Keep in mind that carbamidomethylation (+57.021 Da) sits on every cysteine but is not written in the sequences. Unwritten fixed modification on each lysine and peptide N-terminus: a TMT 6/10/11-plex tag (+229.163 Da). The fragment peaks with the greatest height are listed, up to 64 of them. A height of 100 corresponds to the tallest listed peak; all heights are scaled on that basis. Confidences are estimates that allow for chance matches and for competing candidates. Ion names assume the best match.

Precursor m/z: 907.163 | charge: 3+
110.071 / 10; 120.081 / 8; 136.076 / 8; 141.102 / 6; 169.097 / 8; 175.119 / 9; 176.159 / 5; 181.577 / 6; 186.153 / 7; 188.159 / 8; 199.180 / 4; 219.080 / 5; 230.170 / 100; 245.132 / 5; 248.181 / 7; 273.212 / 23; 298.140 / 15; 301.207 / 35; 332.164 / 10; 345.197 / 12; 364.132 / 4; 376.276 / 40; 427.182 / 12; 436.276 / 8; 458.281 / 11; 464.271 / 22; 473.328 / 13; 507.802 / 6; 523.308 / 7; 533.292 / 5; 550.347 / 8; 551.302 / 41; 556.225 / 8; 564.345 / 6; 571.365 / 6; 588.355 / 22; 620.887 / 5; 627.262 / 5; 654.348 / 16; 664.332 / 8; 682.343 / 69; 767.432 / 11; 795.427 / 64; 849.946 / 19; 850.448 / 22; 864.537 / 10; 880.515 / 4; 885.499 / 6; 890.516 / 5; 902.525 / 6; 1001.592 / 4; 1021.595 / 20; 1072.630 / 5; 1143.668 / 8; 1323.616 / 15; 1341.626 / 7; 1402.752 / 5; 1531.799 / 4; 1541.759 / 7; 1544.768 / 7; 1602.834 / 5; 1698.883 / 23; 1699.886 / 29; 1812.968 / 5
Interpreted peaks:
- whole tag, 230.170
- b4, 682.343
- b5, 795.427
- b3, 551.302
- y1, 376.276
- b1, 301.207
- y14 iso1, 1699.886
- y14, 1698.883
- a1, 273.212
- b2, 464.271
- y3, 588.355
- y14++ iso1, 850.448
- b7, 1021.595
- y14++, 849.946
- a4, 654.348
- int(PAE), 298.140
- int(PAEE), 427.182
- a5, 767.432
- int(SMI), 332.164
- int(PA), 169.097
- Y immonium, 136.076
- a2, 436.276
- y9, 1143.668
- b4-H2O, 664.332
- int(PAEEE), 556.225
- a3, 523.308
- y6-NH3, 885.499
- y6, 902.525
- int(PA-CO), 141.102
- int(SM), 219.080
- int(PAEEEA), 627.262
- b3-H2O, 533.292
- y8, 1072.630
- int(MI), 245.132
- y7, 1001.592
Top hit: AYSMILLPAEEEAAVGTRPDK
Conf.: 0.99
PTMs: only the fixed ones
Molecular formula: C115[13C]8H201N27[15N]2O37S
Monoisotopic mass: 2718.4668 Da
Backbone bonds with an ion: 12 of 20
Protein: Capping protein, Arp2/3 and myosin-I linker protein 2 (Carmil2, Q3V3V9)
Order taken from the database: P8-E12, G16-R18, P19-D20

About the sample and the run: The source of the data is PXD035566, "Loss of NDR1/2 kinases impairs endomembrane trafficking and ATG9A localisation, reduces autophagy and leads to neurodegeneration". Taxon: Mus musculus. The sample: strain: C57BL/6J background; material: hippocampus; time: postnatal day 20; extract: total proteome (phospho-enrichment flow-through), high-pH reversed-phase fraction; tmt mix: 5 control and 5 Ndr1/2 double knockout hippocampi; fraction: high-pH fraction 4. Enzyme: trypsin. Spectra from Orbitrap Eclipse, fragmentation method HCD.